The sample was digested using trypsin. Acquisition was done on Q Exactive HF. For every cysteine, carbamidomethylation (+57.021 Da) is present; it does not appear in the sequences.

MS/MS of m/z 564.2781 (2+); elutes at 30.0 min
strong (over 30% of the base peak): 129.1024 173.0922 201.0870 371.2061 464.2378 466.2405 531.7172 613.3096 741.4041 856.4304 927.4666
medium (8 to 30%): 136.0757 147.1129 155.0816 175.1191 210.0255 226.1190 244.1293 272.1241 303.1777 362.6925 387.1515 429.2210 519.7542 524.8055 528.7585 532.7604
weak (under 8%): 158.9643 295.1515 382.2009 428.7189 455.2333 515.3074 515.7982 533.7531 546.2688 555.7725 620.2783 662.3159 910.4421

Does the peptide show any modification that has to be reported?
None.

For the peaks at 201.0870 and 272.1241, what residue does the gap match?
The gap equals 71.0371 and corresponds to alanine (A), which has a residue mass of 71.0371.

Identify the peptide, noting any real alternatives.
AEADKFYQR, confident

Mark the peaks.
{"y1": 175.1191, "y2": 303.1777, "y3": 466.2405, "y4": 613.3096, "y5": 741.4041, "y5++": 371.2061, "y6": 856.4304, "y6++": 428.7189, "y7": 927.4666, "y7++": 464.2378, "y8++": 528.7585, "b2": 201.0870, "b3": 272.1241, "b4": 387.1515, "b6": 662.3159, "y5-NH3++": 362.6925, "y7-NH3": 910.4421, "y7-H2O++": 455.2333, "y8-H2O++": 519.7542, "a2": 173.0922, "a3": 244.1293, "immonium Y": 136.0757}

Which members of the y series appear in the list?
y1, y2, y3, y4, y5, y6, y7 and y8.

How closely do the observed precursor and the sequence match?
The computed m/z is 564.2776; the error is therefore +0.8 ppm.